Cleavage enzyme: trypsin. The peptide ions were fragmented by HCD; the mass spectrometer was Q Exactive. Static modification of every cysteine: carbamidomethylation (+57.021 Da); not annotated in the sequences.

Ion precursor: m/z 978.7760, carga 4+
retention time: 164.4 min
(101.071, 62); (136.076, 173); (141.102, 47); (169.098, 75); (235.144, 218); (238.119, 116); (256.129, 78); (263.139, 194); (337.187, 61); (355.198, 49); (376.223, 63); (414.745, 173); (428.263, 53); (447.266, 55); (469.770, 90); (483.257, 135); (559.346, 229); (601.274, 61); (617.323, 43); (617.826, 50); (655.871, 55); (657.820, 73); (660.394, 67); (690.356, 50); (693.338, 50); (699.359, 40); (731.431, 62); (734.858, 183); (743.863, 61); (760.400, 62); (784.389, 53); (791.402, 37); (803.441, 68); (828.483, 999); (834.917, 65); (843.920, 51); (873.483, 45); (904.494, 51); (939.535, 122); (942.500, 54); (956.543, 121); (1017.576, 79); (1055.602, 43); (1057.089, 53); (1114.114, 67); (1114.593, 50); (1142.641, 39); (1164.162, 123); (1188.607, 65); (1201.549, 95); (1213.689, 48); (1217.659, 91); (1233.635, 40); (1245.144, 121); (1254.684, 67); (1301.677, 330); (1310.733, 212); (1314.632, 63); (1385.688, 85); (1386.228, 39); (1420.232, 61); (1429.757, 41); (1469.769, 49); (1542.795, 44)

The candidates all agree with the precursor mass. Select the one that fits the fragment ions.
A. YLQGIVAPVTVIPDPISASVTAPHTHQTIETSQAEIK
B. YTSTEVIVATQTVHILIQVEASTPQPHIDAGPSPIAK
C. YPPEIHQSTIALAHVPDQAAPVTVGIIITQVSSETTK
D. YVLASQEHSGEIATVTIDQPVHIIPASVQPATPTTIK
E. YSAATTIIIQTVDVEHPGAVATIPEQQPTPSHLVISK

Final answer: D, YVLASQEHSGEIATVTIDQPVHIIPASVQPATPTTIK.

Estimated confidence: 0.99
Fragment ions: 101.071: Q immonium | 136.076: Y immonium | 141.102: internal PA-CO | 169.098: internal PA | 235.144: a2 | 238.119: internal PAS-H2O | 256.129: internal PAS | 263.139: b2 | 355.198: internal PASV | 376.223: b3 | 414.745: y8++ | 469.770: y9-H2O++ | 483.257: internal PASVQ | 559.346: y5 | 601.274: b11++ | 655.871: y13++ | 657.820: b12++ | 660.394: y6 | 693.338: b13++ | 731.431: y7 | 734.858: b14-H2O++ | 743.863: b14++ | 784.389: b15-H2O++ | 791.402: b7 | 828.483: y8 | 834.917: b16-H2O++ | 843.920: b16++ | 956.543: y9 | 1055.602: y10 | 1057.089: y20++ | 1142.641: y11 | 1164.162: y22++ | 1188.607: b22++ | 1201.549: b11 | 1213.689: y12 | 1245.144: b23++ | 1301.677: b24++ | 1310.733: y13 | 1314.632: b12 | 1420.232: b27-H2O++ | 1469.769: b28-H2O++ | 1542.795: b29++